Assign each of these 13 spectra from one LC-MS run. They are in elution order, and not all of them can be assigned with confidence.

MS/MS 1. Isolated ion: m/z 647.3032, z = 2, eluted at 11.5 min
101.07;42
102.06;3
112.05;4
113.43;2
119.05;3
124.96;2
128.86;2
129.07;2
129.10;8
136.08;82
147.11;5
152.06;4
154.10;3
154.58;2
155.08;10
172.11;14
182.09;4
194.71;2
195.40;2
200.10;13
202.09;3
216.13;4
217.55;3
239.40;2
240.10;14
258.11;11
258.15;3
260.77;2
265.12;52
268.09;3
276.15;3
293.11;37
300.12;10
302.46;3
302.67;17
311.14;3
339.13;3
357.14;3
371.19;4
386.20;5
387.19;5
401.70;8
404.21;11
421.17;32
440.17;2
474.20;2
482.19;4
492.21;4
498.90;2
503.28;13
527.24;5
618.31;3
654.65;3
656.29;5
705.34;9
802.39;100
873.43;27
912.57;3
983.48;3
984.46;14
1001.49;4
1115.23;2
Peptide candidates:
* YEQAPSDVQQ[Deamidated]K, probability 98%
Mods: deamidation on Q10 | Monoisotopic mass: 1292.5885 Da | Bond coverage: 9 of 10
Fragment annotation: 802.39 y7; 136.08 Imm-Y; 265.12 a2; 101.07 Imm-Q; 293.11 b2; 421.17 b3; 873.43 y8; 172.11 internal QA-CO; 984.46 y9-NH3; 240.10 internal EQ-H2O; 200.10 internal QA; 503.28 y4; 258.11 internal EQ; 404.21 y3; 300.12 internal PSD; 705.34 y6; 129.10 y1-H2O; 401.70 y7 2+; 387.19 y3-NH3; 527.24 internal PSDVQ; 656.29 internal PSDVQQ[Deamidated]; 386.20 y3-H2O; 147.11 y1; 1001.49 y9; 492.21 b4; 102.06 Imm-E; 258.15 y2-H2O; 618.31 y5; 276.15 y2; 983.48 y9-H2O; 474.20 b4-H2O

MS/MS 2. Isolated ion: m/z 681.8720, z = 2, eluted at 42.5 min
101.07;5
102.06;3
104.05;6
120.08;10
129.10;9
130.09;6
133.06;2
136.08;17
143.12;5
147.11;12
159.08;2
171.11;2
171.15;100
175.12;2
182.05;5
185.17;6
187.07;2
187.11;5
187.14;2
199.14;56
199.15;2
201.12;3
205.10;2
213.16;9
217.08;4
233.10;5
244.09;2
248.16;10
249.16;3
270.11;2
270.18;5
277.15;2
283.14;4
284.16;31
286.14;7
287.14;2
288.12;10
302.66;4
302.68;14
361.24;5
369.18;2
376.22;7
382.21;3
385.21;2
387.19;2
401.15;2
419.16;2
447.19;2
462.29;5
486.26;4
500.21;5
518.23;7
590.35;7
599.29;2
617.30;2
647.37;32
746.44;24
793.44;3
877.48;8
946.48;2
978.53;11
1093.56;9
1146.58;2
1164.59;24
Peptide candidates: unknown

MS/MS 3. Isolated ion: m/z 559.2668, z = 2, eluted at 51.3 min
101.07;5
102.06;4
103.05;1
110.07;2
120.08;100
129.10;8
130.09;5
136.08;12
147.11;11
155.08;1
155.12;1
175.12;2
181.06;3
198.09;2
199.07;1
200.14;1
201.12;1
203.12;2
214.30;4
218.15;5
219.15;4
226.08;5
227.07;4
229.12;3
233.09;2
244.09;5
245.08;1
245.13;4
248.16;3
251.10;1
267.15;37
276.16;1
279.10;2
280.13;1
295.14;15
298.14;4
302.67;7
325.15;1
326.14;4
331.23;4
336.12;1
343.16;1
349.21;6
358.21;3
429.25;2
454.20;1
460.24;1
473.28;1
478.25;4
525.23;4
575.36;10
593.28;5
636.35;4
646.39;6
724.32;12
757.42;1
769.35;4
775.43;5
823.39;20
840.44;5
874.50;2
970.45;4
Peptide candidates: no confident match

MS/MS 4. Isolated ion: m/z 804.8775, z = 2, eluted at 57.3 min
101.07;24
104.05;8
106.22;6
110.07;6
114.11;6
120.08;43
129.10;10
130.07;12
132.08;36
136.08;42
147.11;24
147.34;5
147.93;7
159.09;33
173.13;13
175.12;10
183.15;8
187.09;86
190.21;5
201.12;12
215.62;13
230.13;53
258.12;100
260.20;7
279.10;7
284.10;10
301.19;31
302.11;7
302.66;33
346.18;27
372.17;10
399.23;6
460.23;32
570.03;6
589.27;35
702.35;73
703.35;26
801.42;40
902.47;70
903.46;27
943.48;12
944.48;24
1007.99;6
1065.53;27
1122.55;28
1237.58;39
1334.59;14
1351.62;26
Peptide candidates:
* AWNN[Deamidated]GYTVLENGNR, probability 90%
Mods: deamidation on N4 | Monoisotopic mass: 1607.7328 Da | Bond coverage: 11 of 13
Fragment annotation: 258.12 b2; 702.35 y6; 902.47 y8; 230.13 a2; 136.08 Imm-Y; 801.42 y7; 1237.58 y11; 589.27 y5; 159.09 Imm-W; 460.23 y4; 1122.55 y10; 346.18 y3; 1065.53 y9; 1351.62 y12; 1334.59 y12-NH3; 173.13 internal TV-CO; 201.12 internal TV; 372.17 b3; 175.12 y1

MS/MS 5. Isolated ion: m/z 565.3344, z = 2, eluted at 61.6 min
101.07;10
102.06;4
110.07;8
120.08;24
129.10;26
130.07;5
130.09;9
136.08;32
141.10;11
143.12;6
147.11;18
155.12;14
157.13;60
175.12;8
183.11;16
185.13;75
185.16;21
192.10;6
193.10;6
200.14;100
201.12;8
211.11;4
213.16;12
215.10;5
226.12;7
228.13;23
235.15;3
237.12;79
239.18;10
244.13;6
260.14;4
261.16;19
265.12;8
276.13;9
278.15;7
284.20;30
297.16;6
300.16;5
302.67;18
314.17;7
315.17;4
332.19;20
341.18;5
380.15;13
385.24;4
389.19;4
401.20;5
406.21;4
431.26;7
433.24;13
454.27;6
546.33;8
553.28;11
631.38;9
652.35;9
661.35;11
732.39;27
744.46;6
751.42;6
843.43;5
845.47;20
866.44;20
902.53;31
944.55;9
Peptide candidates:
* ALVLADITANK picked at isotope +1, probability 99%
Mods: none | Monoisotopic mass: 1127.6550 Da | Bond coverage: 9 of 10
Fragment annotation: 185.13 b2; 157.13 a2; 284.20 b3; 732.39 y7; 129.10 y1-H2O; 845.47 y8; 332.19 y3; 261.16 y2; 147.11 y1; 433.24 y4; 661.35 y6; 944.55 y9; 130.09 y1-NH3; 546.33 y5; 244.13 y2-NH3; 300.16 internal LAD; 401.20 internal ADIT; 315.17 y3-NH3

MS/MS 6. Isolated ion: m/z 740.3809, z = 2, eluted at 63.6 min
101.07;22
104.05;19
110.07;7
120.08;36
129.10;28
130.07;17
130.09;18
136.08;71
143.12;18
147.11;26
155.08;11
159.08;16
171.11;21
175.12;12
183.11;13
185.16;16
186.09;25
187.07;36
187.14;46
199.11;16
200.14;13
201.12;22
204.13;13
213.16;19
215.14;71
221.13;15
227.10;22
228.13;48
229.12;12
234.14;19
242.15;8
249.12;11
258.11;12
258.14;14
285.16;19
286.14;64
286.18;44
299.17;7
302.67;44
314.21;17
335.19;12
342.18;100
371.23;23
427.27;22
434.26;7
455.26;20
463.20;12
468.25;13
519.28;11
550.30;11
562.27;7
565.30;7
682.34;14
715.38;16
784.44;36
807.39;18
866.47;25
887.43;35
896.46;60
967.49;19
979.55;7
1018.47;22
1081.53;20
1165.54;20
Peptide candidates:
* DAANQIAIYSIDGK picked at isotope +1, probability 90%
Mods: none | Monoisotopic mass: 1477.7413 Da | Bond coverage: 8 of 13
Fragment annotation: 136.08 Imm-Y; 187.07 b2; 129.10 y1-H2O; 147.11 y1; 866.47 y8; 101.07 Imm-Q; 130.09 y1-NH3; 159.08 a2; 682.34 y6; 204.13 y2; 258.11 b3; 519.28 y5; 979.55 y9

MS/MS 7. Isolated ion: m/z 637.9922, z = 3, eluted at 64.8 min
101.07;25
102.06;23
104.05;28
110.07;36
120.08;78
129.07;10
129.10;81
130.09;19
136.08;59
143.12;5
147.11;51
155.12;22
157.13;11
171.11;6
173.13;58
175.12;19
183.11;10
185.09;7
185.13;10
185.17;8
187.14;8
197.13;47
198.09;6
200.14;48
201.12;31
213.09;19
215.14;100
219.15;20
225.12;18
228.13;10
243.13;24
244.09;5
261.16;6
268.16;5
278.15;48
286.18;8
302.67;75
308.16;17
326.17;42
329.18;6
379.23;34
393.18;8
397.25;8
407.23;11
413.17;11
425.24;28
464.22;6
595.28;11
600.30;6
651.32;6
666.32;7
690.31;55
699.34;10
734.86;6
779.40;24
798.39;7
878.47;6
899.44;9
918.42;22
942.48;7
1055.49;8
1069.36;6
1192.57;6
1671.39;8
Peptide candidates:
* ELTVALTQHDIPEADMK picked at isotope +1, probability 99%
Mods: none | Monoisotopic mass: 1909.9455 Da | Bond coverage: 10 of 16
Fragment annotation: 215.14 a2; 129.10 y1-H2O; 690.31 y6; 147.11 y1; 278.15 y2; 326.17 b3-H2O; 110.07 Imm-H; 104.05 Imm-M; 425.24 b4-H2O; 101.07 Imm-Q; 243.13 b2; 102.06 a1; 918.42 y8; 130.09 y1-NH3; 225.12 b2-H2O; 413.17 internal PEAD; 699.34 y12 2+; 1055.49 y9; 286.18 internal ALT; 393.18 y3; 734.86 y13 2+; 464.22 y4; 268.16 internal ALT-H2O

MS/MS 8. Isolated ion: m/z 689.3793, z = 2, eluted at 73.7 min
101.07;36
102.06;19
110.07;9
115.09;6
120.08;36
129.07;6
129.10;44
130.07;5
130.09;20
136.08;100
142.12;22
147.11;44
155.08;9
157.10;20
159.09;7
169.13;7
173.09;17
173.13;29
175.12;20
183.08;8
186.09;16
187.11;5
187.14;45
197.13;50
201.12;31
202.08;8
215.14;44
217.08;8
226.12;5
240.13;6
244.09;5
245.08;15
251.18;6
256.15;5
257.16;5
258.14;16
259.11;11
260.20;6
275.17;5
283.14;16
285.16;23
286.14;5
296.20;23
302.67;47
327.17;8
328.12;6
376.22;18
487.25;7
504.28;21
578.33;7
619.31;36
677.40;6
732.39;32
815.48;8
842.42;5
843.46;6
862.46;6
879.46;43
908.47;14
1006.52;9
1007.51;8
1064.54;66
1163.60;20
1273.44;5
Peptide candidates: not identified

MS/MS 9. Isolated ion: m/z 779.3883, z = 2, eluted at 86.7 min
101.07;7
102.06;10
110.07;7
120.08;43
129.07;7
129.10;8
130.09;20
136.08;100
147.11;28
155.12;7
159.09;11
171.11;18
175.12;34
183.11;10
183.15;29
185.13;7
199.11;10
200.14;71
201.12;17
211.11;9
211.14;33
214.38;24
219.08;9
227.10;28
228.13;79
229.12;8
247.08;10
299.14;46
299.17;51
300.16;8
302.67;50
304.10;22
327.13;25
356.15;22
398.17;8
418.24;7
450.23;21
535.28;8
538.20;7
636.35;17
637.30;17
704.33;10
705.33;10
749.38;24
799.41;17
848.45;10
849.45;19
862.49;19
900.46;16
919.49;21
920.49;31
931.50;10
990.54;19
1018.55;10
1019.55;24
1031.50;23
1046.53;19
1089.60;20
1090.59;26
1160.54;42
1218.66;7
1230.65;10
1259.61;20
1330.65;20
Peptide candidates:
* DMGYAVAVIADSTSR picked at isotope +2, probability 90%
Mods: none | Monoisotopic mass: 1554.7348 Da | Bond coverage: 8 of 14
Fragment annotation: 136.08 Imm-Y; 175.12 y1; 920.49 y9 isotope; 1019.55 y10 isotope; 749.38 y7; 304.10 b3; 450.23 y4; 919.49 y9; 849.45 y8 isotope; 848.45 y8; 247.08 b2; 1018.55 y10; 219.08 a2; 300.16 internal IAD; 538.20 b5

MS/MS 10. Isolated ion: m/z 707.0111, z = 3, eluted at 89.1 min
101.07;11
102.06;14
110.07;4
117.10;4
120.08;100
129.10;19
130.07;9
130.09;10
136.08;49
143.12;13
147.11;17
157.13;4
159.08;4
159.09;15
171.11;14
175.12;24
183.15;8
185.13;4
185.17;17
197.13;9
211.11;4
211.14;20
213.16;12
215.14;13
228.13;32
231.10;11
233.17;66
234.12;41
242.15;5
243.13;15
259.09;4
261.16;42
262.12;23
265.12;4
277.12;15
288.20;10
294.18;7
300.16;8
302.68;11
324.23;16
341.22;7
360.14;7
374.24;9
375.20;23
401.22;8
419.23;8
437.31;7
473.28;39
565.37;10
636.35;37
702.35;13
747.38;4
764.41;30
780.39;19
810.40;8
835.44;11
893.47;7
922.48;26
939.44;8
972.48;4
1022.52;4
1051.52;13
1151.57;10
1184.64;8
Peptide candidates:
* NFITEEYGLESAQYGQIR picked at isotope +1, probability 99%
Mods: none | Monoisotopic mass: 2117.0065 Da | Bond coverage: 10 of 17
Fragment annotation: 120.08 Imm-F; 233.17 internal FI-CO; 136.08 Imm-Y; 261.16 internal FI; 234.12 a2; 473.28 y4; 636.35 y5; 764.41 y6; 922.48 y8; 175.12 y1; 375.20 b3; 262.12 b2; 243.13 internal LE; 102.06 Imm-E; 171.11 internal GL; 1051.52 y9; 215.14 internal IT; 143.12 internal GL-CO; 231.10 internal TE; 835.44 y7; 101.07 Imm-Q; 288.20 y2; 197.13 internal IT-H2O; 300.16 internal GLE; 360.14 internal TEE; 242.15 internal QI; 259.09 internal EE; 159.08 internal SA; 747.38 y6-NH3

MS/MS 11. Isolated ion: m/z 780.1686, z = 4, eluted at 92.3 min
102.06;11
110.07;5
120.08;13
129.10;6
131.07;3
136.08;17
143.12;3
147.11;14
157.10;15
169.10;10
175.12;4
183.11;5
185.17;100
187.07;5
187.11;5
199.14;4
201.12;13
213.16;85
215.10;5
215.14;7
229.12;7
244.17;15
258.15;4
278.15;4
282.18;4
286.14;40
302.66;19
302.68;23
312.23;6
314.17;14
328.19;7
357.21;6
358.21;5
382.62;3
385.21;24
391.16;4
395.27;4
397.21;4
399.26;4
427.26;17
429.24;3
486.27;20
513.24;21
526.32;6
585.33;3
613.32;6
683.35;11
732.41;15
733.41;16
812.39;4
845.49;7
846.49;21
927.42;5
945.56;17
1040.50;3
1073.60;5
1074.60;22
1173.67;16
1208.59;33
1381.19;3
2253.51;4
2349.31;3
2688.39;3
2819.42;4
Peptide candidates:
* VIVDVLPNHTAIDHTAVLPALDEAVGGHDK picked at isotope +1, probability 85%
Mods: none | Monoisotopic mass: 3115.6302 Da | Bond coverage: 11 of 29
Fragment annotation: 185.17 a2; 213.16 b2; 1208.59 y12; 513.24 y5; 427.26 b4; 314.17 internal VDV; 147.11 y1; 683.35 y7; 102.06 Imm-E; 328.19 internal IVD; 129.10 y1-H2O; 526.32 b5; 312.23 b3; 110.07 Imm-H; 927.42 y9; 282.18 internal LPA; 395.27 internal LPAL; 397.21 internal PALD; 399.26 a4; 812.39 y8; 1040.50 y10

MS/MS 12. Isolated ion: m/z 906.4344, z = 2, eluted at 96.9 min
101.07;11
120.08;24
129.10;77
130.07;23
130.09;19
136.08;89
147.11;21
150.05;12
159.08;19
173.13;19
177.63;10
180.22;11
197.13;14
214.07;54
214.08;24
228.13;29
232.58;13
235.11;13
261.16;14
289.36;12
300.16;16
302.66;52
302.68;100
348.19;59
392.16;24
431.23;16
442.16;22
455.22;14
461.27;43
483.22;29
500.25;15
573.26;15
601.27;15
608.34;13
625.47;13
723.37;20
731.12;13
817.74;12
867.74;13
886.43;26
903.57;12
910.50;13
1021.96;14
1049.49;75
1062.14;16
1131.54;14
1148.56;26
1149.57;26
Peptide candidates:
* ASLNNYVYYDFLSNK picked at isotope +1, probability 90%
Mods: none | Monoisotopic mass: 1809.8574 Da | Bond coverage: 11 of 14
Fragment annotation: 136.08 Imm-Y; 129.10 y1-H2O; 1049.49 y8; 348.19 y3; 461.27 y4; 228.13 internal LN; 483.22 b5-NH3; 886.43 y7; 1149.57 y9 isotope; 1148.56 y9; 392.16 internal NNY; 120.08 Imm-F; 442.16 internal YYD; 147.11 y1; 723.37 y6; 130.09 y1-NH3; 159.08 b2; 500.25 b5; 1131.54 y9-NH3; 261.16 y2; 608.34 y5

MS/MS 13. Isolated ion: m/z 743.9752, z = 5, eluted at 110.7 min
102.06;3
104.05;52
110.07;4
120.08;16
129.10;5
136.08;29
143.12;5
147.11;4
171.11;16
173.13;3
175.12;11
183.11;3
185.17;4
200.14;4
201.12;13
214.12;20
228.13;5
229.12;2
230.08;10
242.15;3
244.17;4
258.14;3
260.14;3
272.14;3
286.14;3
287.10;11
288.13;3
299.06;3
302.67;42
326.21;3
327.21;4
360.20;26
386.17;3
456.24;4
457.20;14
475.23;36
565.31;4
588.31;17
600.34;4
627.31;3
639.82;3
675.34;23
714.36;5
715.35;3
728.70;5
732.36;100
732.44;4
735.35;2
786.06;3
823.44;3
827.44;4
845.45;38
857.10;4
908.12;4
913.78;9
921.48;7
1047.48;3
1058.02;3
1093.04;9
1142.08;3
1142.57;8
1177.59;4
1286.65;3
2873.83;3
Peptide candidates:
* VNIEVNHATLAGHTFEHELAVAVDNGMLGSIDANR picked at isotope +1, probability 65%
* VNIEVN[Deamidated]HATLAGHTFEHELAVAVDNGMLGSIDANR, probability 15%
* VNIEVNHATLAGHTFEHELAVAVDN[Deamidated]GMLGSIDANR, probability 5%
The extra dalton could be deamidation or an isotope peak.
Fragment annotation (best match): 732.36 y7; 104.05 Imm-M; 845.45 y8; 475.23 y4; 360.20 y3; 675.34 y6; 214.12 b2; 588.31 y5; 120.08 Imm-F; 171.11 internal AV; 201.12 internal SI; 175.12 y1; 287.10 internal DNG; 230.08 internal DN; 913.78 b26 3+; 1142.57 b21 2+ isotope; 714.36 y7-H2O; 228.13 internal NI; 728.70 b20 3+; 143.12 internal AV-CO; 456.24 b4; 200.14 internal NI-CO; 827.44 y8-H2O; 327.21 b3; 110.07 Imm-H; 1177.59 b22 2+; 386.17 internal VDNG; 102.06 Imm-E; 286.14 y5-NH3 2+; 173.13 internal SI-CO; 183.11 internal SI-H2O; 242.15 internal LAG; 258.14 internal LGS; 715.35 y7-NH3; 1142.08 b21 2+; 272.14 y2-NH3; 229.12 internal EV

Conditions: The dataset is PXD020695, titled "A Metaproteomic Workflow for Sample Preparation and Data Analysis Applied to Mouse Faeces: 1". Sample details: organism: mouse gut metagenome; material: faeces. Digest: trypsin. Run on Q Exactive HF, fragmented with HCD.